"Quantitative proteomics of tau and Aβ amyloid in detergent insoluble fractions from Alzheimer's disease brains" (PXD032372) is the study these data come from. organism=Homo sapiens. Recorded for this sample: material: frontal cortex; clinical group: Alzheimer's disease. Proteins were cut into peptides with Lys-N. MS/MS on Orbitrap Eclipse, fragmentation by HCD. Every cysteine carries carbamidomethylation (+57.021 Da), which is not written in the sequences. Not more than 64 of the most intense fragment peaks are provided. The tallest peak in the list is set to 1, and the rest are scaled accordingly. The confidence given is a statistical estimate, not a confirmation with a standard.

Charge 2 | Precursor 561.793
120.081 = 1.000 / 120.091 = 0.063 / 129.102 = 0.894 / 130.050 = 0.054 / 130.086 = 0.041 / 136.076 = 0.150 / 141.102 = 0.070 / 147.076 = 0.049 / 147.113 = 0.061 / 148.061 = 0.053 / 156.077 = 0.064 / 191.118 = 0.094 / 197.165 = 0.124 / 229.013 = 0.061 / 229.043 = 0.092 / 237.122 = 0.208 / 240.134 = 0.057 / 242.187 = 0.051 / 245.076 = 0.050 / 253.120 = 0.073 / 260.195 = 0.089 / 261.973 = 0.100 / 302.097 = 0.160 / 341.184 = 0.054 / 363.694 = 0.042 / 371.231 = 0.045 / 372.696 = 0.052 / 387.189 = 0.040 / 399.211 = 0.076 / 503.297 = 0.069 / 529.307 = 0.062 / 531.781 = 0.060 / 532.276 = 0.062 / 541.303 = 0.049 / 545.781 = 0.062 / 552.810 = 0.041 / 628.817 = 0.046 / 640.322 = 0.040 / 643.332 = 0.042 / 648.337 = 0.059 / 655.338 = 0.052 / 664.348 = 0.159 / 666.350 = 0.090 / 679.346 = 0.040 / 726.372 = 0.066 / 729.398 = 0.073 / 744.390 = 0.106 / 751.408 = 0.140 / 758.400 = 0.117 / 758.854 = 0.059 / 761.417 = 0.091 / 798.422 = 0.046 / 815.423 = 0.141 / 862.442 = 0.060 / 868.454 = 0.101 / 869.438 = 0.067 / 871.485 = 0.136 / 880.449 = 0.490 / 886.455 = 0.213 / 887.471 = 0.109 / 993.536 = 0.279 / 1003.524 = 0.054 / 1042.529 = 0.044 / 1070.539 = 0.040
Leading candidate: KELSANTAAFA, 99%
Elemental formula: C49H79N13O17
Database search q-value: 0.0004
Organism: Homo sapiens
Observed mass: 1121.571 Da
Order not fixed by the main ion series: K1-L3, S4-A5, F10-A11
Peak assignments:
- 120.08: immonium F
- 237.12: y2
- 240.13: b2-18
- 363.69: b7-18^2
- 371.23: b3
- 372.70: b7^2
- 399.21: b8-18^2
- 529.31: b5
- 643.33: b6
- 726.37: b7-18
- 744.39: b7
- 815.42: b8
- 868.45: b9-18
- 869.44: b9-17
- 886.46: b9